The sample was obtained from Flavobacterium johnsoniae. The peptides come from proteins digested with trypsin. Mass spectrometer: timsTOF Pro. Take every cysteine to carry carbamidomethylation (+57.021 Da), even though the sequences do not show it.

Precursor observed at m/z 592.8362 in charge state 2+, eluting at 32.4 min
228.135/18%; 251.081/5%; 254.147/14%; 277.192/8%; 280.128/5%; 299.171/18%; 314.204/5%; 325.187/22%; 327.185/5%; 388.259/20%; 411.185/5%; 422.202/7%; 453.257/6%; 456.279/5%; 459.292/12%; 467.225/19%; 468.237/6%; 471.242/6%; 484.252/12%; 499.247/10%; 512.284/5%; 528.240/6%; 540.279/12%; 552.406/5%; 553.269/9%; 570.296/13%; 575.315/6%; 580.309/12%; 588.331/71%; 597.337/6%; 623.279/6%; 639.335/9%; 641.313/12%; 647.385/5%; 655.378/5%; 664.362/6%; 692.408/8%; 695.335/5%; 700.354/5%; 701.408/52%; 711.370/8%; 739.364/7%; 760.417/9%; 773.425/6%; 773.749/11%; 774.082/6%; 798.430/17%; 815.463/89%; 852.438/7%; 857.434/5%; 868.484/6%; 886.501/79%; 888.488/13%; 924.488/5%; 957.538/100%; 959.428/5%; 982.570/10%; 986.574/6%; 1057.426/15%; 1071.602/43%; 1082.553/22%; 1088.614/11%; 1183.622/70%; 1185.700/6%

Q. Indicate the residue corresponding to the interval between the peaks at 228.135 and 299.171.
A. Measured gap 71.036 versus residue mass 71.037: a match to alanine (A).

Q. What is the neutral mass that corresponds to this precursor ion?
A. 1183.658 Da, calculated as (m/z − 1.00728) × 2.

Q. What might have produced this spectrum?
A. {"LNAANLEAAVAK": "almost certain, 99%"}

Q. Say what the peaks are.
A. y_4 388.259; y_5 459.292; y_6 588.331; y_8 815.463; y_9 886.501; y_10 957.538; b_2 228.135; b_3 299.171; b_5 484.252; b_6 597.337; y_8-NH3 798.430; y_9-H2O 868.484; b_5-NH3 467.225; b_6-NH3 580.309

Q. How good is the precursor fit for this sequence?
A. Against the calculated m/z of 592.8353, the error is +1.5 ppm.

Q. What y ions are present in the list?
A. y4, y5, y6, y8, y9 and y10.

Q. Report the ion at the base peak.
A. The ion at m/z 957.538 is y_10, corresponding to the last 10 residues (AANLEAAVAK), charge 1+.